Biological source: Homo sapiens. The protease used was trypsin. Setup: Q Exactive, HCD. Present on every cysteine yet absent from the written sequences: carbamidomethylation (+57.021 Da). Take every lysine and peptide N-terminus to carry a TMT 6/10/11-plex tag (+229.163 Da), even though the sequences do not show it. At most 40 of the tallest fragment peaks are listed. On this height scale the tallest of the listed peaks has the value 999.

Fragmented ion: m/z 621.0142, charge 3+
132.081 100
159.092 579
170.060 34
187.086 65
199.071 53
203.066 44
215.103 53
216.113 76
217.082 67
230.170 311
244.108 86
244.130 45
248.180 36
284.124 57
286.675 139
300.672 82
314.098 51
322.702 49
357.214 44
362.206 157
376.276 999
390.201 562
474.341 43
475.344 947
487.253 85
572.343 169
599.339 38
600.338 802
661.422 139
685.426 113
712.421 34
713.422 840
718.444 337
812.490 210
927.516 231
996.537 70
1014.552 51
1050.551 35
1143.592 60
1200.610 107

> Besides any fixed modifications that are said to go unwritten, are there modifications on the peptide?
No, none to report.

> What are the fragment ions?
y1 +K: 376.276
y2 +V: 475.344
y3 +W: 661.422
y4 +G: 718.444
b1 +C: 390.201
b2 +P: 487.253
b3 +L: 600.338
b4 +L: 713.422
b5 +V: 812.490
b6 +D: 927.516
b7 +S: 1014.552
b8 +E: 1143.592
b9 +G: 1200.610
y3-NH3^2+: 322.702
b7-H2O: 996.537
a1: 362.206
a3: 572.343
a4: 685.426
internal-SE-H2O: 199.071
internal-DS: 203.066
internal-VD: 215.103
internal-GW-CO: 216.113
internal-SE: 217.082
internal-GW: 244.108
immonium W: 159.092
whole tag: 230.170

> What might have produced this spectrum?
CPLLVDSEGWVK, probability 0.99

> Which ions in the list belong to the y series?
y1, y2, y3 and y4.